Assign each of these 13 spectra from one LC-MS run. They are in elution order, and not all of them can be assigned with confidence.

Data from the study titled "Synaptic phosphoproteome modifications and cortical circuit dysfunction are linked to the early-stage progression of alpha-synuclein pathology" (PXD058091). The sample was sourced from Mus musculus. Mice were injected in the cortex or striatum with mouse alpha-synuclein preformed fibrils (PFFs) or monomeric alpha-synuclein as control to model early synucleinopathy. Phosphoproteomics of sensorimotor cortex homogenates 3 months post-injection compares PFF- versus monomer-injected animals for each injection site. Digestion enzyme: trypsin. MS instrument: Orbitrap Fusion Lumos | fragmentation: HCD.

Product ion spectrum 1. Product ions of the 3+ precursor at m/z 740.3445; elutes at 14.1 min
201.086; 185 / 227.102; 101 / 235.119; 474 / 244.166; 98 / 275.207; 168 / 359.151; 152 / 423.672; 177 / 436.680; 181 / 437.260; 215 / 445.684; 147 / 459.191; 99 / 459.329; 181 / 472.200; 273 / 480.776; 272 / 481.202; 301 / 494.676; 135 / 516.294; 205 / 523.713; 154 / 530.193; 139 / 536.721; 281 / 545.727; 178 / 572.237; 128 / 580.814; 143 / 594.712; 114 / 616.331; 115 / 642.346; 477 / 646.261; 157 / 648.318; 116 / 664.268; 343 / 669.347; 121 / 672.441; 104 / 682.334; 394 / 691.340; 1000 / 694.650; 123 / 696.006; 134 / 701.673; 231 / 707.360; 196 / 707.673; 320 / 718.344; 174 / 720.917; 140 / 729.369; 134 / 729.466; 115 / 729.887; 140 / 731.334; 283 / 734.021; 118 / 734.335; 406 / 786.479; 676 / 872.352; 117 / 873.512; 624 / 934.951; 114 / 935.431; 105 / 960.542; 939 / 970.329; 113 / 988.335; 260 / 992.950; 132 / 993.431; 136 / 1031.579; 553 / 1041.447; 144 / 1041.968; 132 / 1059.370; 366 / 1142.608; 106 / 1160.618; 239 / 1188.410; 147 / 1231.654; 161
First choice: HPGSDTS[Phospho]PEAEASSGGGGVALKK (0.40) or HPGS[Phospho]DTSPEAEASSGGGGVALKK (0.40) or HPGSDT[Phospho]SPEAEASSGGGGVALKK (0.15)
These differ only in where the modification sits.
Taxon: Mus musculus
Fragment assignments (best match):
960.542: y11
786.479: y9
873.512: y10
1031.579: y12
235.119: b2
734.335: prec-H2O^3
1059.370: b10
664.268: b7-H3PO4
707.673: prec-H3PO4^3
481.202: b10-H3PO4^2
480.776: y11^2
988.335: b9
1160.618: y13
437.260: y10^2
516.294: y12^2
201.086: EA internal
459.329: y4
545.727: b11-H3PO4^2
275.207: y2
1231.654: y14
1188.410: b11
445.684: b9-H3PO4^2
580.814: y13^2
530.193: b10^2
494.676: b9^2
992.950: y21^2
694.650: y22^3
729.466: y8
616.331: y14^2
594.712: b11^2
970.329: b9-H2O
1142.608: y13-H2O
672.441: y7
227.102: PE internal

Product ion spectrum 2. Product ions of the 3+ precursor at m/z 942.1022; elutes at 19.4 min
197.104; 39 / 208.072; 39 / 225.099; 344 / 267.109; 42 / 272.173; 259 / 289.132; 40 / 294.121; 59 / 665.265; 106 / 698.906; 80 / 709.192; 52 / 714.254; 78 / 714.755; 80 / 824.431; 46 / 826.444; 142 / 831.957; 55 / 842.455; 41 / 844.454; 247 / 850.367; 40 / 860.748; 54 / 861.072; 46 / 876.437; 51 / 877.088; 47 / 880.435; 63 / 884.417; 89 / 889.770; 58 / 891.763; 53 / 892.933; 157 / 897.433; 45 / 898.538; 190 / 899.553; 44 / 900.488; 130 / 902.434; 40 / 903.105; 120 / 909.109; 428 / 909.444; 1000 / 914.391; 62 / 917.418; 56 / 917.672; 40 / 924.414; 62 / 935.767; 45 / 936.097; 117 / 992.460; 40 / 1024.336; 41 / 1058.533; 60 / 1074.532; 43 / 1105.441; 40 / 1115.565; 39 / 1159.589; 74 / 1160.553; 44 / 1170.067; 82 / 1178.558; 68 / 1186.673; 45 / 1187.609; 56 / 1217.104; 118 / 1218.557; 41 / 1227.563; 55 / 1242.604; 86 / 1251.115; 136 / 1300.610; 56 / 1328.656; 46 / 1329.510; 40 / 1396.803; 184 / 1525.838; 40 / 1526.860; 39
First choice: SHS[Phospho]DSDLSDHHEPIC[Carbamidomethyl]KPGLELNKK at M+1 (0.75) or SHSDS[Phospho]DLSDHHEPIC[Carbamidomethyl]KPGLELNKK at M+1 (0.15)
These differ only in where the modification sits.
Taxon: Mus musculus
Fragment assignments (best match):
909.444: prec-H3PO4^3 13C
909.109: prec-H3PO4^3
225.099: b2
898.538: y8
1396.803: y12
1251.115: y22-H3PO4^2
900.488: y15^2
936.097: prec-NH3^3
665.265: b12-H3PO4^2
698.906: y12^2
714.755: b12^2 13C
714.254: b12^2
914.391: b16-H3PO4^2
294.121: b3-H3PO4
831.957: y14^2
709.192: b6
935.767: prec-H2O^3
1186.673: y10
1024.336: b9
1525.838: y13
1329.510: b12-H3PO4
1115.565: y19^2
197.104: a2

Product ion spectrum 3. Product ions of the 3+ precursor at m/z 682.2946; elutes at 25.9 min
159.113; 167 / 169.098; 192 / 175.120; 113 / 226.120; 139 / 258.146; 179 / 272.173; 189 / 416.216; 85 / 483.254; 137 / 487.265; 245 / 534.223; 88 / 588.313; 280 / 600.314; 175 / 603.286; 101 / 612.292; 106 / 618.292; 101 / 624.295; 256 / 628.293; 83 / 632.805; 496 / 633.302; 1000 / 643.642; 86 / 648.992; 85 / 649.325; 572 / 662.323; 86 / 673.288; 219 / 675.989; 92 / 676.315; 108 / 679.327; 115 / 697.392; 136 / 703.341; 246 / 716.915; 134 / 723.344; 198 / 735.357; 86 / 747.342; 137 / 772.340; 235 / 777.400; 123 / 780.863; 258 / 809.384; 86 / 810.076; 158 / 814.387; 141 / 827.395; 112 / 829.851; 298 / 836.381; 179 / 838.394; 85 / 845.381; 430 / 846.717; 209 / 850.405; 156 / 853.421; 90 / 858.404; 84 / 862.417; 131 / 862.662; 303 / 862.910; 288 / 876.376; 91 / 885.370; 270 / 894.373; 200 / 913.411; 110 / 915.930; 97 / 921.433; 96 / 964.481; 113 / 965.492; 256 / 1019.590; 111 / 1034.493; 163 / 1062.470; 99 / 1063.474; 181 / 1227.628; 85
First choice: SGLEDGRES[Phospho]PSFDTPSQR (0.98)
Explained intensity: 29%
Backbone bonds with an ion: 9 of 17
Taxon: Mus musculus
Residues whose order the peaks leave open: S1-L3, G6-S9, P10-S11, P15-Q17
Fragment assignments:
845.381: y15-H3PO4^2
829.851: y14^2
588.313: y5
885.370: y15-H2O^2
780.863: y14-H3PO4^2
703.341: y6
487.265: y4
772.340: y13^2
894.373: y15^2
723.344: y13-H3PO4^2
258.146: b3
1034.493: y9
850.405: y7
175.120: y1
913.411: b9-H3PO4

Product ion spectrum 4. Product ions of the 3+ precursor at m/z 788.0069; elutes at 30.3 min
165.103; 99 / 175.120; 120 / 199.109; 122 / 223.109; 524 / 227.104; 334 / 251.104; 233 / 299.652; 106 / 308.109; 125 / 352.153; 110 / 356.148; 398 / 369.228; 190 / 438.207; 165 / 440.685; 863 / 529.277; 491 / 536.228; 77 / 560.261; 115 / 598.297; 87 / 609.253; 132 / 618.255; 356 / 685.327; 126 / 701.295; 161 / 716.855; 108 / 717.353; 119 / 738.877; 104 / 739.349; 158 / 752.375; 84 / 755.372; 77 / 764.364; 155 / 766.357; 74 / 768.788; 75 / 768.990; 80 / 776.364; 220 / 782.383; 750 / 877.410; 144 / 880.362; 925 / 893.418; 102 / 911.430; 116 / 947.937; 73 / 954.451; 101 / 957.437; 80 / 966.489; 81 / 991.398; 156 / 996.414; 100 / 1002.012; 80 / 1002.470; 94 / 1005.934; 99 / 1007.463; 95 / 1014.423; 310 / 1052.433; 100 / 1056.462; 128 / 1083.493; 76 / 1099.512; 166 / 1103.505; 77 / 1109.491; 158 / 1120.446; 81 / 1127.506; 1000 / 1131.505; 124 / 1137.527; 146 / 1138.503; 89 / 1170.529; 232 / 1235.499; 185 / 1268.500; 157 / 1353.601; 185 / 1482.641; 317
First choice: SYTPDHPSELPEEPSS[Phospho]PQER (0.98)
Explained intensity: 71%
Backbone bonds with an ion: 9 of 19
Taxon: Mus musculus
Residues whose order the peaks leave open: S1-Y2, P4-H6, P7-E9, P11-E12, P14-S16, P17-E19
Fragment assignments:
1127.506: b10
880.362: y7
440.685: y7^2
782.383: y7-H3PO4
223.109: a2
529.277: y4
356.148: PEE internal
618.255: y10^2
227.104: PE internal
1482.641: b13
1014.423: b9
251.104: b2
1353.601: b12
1235.499: y10
1099.512: a10
701.295: b6
1109.491: b10-H2O
991.398: y8-H2O
1137.527: y10-H3PO4
609.253: y10-H2O^2
1056.462: y18^2
685.327: y6-H3PO4
199.109: TP internal
175.120: y1
911.430: y8-H3PO4
352.153: b3
299.652: y5-H3PO4^2
996.414: b9-H2O
1005.934: y17^2
1007.463: y18-H3PO4^2
598.297: y5-H3PO4
1120.446: y9-H2O

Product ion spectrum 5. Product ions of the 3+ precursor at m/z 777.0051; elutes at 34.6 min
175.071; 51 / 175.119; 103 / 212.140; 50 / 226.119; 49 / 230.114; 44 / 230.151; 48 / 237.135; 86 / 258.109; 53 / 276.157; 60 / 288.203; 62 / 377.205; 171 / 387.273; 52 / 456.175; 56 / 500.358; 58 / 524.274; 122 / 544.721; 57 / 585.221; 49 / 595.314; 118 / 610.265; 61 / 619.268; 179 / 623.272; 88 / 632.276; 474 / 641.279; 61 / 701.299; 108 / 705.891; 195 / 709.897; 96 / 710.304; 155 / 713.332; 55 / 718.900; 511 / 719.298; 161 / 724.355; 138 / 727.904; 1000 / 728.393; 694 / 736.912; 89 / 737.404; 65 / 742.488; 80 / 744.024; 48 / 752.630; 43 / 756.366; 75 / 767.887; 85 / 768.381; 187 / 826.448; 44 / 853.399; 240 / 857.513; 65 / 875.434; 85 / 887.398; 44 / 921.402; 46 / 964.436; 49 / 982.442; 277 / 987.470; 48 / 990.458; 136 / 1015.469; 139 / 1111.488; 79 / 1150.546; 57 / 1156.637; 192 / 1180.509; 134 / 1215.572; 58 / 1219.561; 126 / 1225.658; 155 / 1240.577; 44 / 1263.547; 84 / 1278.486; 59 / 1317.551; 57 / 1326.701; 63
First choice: DRTAPSAGMQPQPSLC[Carbamidomethyl]S[Phospho]SAMR at M+1 (0.30) or DRTAPSAGMQPQPSLC[Carbamidomethyl]SS[Phospho]AMR at M+1 (0.25) or DRTAPSAGMQPQPS[Phospho]LC[Carbamidomethyl]SSAMR at M+1 (0.20)
These differ only in where the modification sits.
Fragment assignments (best match):
1015.469: b10
990.458: y9-H3PO4
175.119: y1
756.366: b8
1215.572: y11-H3PO4
544.721: y9^2
987.470: a10
744.024: prec-H3PO4^3
887.398: b9
1240.577: b12

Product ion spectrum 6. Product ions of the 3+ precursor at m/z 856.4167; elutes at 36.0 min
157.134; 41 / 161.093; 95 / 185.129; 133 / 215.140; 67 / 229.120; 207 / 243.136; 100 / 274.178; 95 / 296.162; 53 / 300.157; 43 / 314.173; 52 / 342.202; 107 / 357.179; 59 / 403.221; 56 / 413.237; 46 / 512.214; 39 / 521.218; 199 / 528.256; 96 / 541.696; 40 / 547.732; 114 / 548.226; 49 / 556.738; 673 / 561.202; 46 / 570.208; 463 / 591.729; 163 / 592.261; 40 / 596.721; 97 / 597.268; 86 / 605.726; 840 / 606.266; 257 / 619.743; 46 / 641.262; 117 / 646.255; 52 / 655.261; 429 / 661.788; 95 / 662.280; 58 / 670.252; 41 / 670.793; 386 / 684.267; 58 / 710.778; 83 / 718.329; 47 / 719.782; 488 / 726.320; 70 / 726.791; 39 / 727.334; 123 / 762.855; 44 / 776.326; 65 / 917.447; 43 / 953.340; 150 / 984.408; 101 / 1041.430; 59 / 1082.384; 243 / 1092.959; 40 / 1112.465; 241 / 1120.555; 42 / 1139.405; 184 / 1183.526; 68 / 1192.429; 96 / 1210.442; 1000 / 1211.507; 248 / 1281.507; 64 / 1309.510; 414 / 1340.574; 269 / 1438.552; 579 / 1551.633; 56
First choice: unknown

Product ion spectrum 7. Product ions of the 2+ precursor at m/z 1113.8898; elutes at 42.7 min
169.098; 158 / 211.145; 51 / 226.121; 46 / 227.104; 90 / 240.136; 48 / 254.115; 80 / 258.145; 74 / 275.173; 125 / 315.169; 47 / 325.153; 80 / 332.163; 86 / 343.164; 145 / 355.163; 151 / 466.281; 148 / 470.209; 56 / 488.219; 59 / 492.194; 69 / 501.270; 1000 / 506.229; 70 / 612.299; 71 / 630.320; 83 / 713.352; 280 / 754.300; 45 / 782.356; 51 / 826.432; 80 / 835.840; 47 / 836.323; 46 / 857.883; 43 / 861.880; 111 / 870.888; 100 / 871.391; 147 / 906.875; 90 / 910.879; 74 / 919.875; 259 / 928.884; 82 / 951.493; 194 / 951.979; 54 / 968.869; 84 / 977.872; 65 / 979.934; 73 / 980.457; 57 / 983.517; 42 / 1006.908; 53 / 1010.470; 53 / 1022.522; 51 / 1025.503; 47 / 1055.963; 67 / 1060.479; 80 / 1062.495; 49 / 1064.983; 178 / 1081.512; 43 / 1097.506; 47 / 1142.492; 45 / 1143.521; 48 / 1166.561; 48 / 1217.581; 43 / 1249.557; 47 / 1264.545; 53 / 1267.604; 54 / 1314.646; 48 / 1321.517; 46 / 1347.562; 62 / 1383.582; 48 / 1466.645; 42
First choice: SSPAYC[Carbamidomethyl]TS[Phospho]S[Phospho]SDIT[Phospho]EPEQK (0.25) or SSPAYC[Carbamidomethyl]TS[Phospho]SS[Phospho]DIT[Phospho]EPEQK (0.25) or SSPAYC[Carbamidomethyl]T[Phospho]SS[Phospho]SDIT[Phospho]EPEQK (0.10) or SSPAYC[Carbamidomethyl]TSS[Phospho]S[Phospho]DIT[Phospho]EPEQK (0.10)
These differ only in where the modification sits.
Fragment assignments (best match):
501.270: y4
713.352: y6-H3PO4
355.163: PEQ internal
343.164: b4
275.173: y2
332.163: PAY internal
630.320: y5
826.432: y7-H3PO4
254.115: b3-H2O
325.153: b4-H2O
258.145: y2-NH3
612.299: y5-H2O
506.229: b5
492.194: PAYC[Carbamidomethyl] internal
977.872: y16-H3PO4^2
488.219: b5-H2O
315.169: a4
836.323: b8-H3PO4

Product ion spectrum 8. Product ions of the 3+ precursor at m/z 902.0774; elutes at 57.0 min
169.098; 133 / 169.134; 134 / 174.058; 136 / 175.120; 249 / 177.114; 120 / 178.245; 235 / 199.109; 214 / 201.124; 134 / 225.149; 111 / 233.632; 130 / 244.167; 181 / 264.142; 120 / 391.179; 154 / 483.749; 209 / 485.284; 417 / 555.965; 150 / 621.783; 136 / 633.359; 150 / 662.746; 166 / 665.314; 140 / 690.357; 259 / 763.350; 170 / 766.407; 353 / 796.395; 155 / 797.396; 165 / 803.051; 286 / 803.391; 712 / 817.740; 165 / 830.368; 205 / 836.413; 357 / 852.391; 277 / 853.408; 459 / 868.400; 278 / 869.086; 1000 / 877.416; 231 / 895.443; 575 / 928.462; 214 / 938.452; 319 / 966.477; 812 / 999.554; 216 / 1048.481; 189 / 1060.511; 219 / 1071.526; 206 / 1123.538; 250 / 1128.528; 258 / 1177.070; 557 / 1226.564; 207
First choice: TPSELHN[Deamidated]DNFSLS[Phospho]TIAEGSHPNVR at M+1 (0.25) or TPSELHNDN[Deamidated]FSLS[Phospho]TIAEGSHPNVR at M+1 (0.20) or TPSELHNDNFSLS[Phospho]TIAEGSHPNVR at M+2 (0.15) or TPSELHNDNFS[Phospho]LSTIAEGSHPNVR at M+2 (0.10)
Fragment assignments (best match):
869.086: prec-H3PO4^3
966.477: y9
895.443: y8
485.284: y4
766.407: y7
175.120: y1
877.416: y8-H2O
199.109: b2
483.749: y9^2
665.314: b6

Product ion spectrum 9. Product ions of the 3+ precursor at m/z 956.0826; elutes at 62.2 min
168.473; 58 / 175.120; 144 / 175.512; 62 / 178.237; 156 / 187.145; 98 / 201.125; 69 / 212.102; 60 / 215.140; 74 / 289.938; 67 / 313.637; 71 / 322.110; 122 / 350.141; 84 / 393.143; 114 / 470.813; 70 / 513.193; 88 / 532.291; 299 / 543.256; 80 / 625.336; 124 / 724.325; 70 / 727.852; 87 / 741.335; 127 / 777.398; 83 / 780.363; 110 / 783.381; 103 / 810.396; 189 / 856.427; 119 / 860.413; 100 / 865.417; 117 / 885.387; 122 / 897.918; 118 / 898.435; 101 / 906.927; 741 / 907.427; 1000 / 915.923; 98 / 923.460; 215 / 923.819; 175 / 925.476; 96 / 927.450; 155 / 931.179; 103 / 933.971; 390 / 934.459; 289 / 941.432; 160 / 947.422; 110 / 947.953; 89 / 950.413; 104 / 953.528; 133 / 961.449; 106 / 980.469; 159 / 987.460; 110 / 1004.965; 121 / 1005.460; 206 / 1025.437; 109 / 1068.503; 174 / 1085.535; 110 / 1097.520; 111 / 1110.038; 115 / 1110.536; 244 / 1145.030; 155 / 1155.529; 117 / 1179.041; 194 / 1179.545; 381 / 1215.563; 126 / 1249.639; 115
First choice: SSM[Oxidation]ASS[Phospho]PISSISADSFYADIDHHTSR at M+1 (0.65) or SSM[Oxidation]AS[Phospho]SPISSISADSFYADIDHHTSR at M+1 (0.15)
These differ only in where the modification sits.
Taxon: Mus musculus
Fragment assignments (best match):
1110.536: y20^2 13C
1005.460: y18^2 13C
980.469: y8
175.120: y1
322.110: b3
1004.965: y18^2
865.417: y7
1110.038: y20^2
393.143: b4
961.449: y17^2

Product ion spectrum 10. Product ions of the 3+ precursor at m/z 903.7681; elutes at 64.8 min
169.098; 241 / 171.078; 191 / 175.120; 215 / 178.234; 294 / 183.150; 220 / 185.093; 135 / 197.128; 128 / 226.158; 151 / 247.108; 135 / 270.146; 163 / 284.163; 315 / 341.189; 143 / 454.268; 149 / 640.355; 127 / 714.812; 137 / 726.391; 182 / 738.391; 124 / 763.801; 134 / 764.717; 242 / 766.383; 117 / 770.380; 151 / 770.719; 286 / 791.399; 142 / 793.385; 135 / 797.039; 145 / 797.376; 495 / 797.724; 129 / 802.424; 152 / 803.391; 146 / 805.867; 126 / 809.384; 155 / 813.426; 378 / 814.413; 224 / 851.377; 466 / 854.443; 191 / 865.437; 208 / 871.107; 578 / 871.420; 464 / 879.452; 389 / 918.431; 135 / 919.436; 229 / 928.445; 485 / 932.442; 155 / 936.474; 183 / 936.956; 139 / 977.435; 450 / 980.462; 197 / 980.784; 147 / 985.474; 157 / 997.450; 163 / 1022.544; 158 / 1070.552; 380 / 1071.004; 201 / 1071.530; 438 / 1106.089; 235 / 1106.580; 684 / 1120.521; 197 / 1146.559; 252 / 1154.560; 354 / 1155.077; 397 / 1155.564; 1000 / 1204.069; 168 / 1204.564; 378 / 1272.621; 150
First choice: STLPATALPLRVS[Phospho]S[Phospho]PEDSPAGTPQR at M+1 (0.85)
Explained intensity: 30%
Backbone bonds with an ion: 7 of 24
Taxon: Mus musculus
Residues whose order the peaks leave open: S1-L3, P4-L8, P9-S14, P15-E16, P19-Q24
Fragment assignments:
1155.564: y11 13C
928.445: y9
977.435: y17^2
1155.077: y22-H3PO4^2
1204.564: y22^2 13C
813.426: y8
1154.560: y11
284.163: b3-H2O
175.120: y1
171.078: b2-H2O
726.391: y7
1204.069: y22^2
270.146: PAT internal
454.268: PATAL internal

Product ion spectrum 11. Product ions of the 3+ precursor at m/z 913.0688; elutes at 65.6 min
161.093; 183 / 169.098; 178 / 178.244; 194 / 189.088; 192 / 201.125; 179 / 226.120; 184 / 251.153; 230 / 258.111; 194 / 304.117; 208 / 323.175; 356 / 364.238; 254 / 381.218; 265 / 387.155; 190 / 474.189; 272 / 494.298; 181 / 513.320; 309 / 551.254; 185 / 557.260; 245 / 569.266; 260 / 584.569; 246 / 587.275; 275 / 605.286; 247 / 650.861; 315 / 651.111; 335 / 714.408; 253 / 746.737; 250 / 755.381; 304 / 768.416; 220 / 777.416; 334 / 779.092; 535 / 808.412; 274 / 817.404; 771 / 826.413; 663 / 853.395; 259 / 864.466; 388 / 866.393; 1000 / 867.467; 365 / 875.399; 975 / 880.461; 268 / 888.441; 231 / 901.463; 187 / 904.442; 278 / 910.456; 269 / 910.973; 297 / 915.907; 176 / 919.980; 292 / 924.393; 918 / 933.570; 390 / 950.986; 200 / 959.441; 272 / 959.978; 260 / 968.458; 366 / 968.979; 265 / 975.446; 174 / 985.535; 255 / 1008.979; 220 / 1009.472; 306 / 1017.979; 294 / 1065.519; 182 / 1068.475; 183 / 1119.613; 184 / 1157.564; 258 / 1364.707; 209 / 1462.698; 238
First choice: TSSESIVSVPAS[Phospho]STS[Phospho]GS[Phospho]PSRVIYAK (0.35) or TSSESIVSVPAS[Phospho]S[Phospho]TSGS[Phospho]PSRVIYAK (0.30) or TSSESIVSVPAS[Phospho]ST[Phospho]SGS[Phospho]PSRVIYAK (0.20)
These differ only in where the modification sits.
Taxon: Mus musculus
Fragment assignments (best match):
875.399: y16-H3PO4^2
924.393: y16^2
933.570: y8
968.458: y18-H3PO4^2
1017.979: y19-H3PO4^2
587.275: b6-H2O
474.189: b5-H2O
381.218: y3
1157.564: y10
605.286: b6
304.117: SSE internal
258.111: b3-H2O
189.088: b2
387.155: b4-H2O
161.093: a2
494.298: y4
201.125: y2-NH3

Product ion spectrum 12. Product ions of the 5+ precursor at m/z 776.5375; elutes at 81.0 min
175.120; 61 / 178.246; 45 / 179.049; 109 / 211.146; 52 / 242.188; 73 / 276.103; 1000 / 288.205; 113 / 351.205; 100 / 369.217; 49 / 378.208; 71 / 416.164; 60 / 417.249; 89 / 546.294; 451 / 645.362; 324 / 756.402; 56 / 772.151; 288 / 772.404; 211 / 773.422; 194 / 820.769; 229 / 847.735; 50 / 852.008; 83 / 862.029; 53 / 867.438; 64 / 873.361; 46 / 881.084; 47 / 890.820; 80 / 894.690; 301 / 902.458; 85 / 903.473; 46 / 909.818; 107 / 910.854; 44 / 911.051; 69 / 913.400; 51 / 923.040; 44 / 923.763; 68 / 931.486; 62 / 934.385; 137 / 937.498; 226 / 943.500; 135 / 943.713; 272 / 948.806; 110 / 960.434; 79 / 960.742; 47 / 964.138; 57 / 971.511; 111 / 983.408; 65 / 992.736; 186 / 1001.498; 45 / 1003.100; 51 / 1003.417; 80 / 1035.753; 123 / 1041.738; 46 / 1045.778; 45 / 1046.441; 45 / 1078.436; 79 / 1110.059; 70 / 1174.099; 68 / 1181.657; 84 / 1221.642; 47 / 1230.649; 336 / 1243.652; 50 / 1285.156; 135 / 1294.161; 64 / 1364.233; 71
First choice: SAKDS[Phospho]DDEEEVVHVDRDHFM[Oxidation]DEFFEQVEEIR at M+1 (0.45) or S[Phospho]AKDSDDEEEVVHVDRDHFM[Oxidation]DEFFEQVEEIR at M+1 (0.45)
These differ only in where the modification sits.
Taxon: Mus musculus
Fragment assignments (best match):
546.294: y4
645.362: y5
894.690: b22^3
943.713: b23^3
773.422: y6
992.736: b24^3
1035.753: b25^3
288.205: y2
417.249: y3
902.458: y7
1078.436: b26^3
378.208: y6-H2O^2
175.120: y1
756.402: y6-NH3

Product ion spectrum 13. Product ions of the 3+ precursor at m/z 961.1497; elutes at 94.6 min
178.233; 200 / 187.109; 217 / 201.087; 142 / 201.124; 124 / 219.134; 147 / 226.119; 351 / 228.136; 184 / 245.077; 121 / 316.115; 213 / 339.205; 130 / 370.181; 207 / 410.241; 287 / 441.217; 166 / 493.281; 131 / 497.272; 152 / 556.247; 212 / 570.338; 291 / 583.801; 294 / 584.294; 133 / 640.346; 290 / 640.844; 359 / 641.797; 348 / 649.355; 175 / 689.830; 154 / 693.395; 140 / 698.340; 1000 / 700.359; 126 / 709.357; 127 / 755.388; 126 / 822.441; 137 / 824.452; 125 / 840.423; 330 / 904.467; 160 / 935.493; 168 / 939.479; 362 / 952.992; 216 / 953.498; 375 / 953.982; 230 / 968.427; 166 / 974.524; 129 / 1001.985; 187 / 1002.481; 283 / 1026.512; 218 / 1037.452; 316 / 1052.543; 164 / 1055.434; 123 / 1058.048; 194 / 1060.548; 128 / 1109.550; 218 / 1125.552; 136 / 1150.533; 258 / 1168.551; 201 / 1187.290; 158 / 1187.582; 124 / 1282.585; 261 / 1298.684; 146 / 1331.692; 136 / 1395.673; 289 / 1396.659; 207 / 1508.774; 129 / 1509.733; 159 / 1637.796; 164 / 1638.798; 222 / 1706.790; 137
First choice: RLSNVSS[Phospho]SGSINLLESPQLATLAEDVT (0.40) or RLSNVSSS[Phospho]GSINLLESPQLATLAEDVT (0.30) or RLSNVS[Phospho]SSGSINLLESPQLATLAEDVT (0.20)
These differ only in where the modification sits.
Taxon: Mus musculus
Fragment assignments (best match):
698.340: b13^2
641.797: b12^2
1037.452: b10-H2O
570.338: b5
640.346: b6-NH3
1395.673: b13
410.241: PQLA internal
1282.585: b12
1150.533: b11-H2O
1638.798: b15 13C
1109.550: b21-NH3^2
316.115: AED internal
1168.551: b11
649.355: b13-H3PO4^2
968.427: b9
1637.796: b15
689.830: b13-NH3^2
219.134: y2
339.205: PQL internal
1508.774: b14
1060.548: y10
201.124: y2-H2O